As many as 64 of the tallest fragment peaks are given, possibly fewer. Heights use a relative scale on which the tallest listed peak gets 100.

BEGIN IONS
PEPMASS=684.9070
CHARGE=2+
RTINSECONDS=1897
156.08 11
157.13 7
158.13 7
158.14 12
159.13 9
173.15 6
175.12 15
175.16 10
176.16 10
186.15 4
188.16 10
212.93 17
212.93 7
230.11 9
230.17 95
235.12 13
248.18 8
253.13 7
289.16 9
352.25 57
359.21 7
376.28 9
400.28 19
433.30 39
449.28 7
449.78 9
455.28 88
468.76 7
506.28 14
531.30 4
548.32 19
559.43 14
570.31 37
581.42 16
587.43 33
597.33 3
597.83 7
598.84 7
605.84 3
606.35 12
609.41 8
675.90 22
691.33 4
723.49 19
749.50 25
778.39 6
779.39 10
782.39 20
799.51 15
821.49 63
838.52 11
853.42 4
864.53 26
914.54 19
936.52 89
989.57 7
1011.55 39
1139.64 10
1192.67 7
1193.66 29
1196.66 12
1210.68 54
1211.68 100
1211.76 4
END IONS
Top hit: no reliable match
Precursor neutral mass: 1367.799 Da

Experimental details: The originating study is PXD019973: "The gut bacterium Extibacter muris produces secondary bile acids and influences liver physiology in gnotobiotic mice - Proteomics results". Sampled organism(s): Mus musculus. Experimental condition: material: liver. Proteins were digested with trypsin. Instrument for these spectra: Q Exactive HF.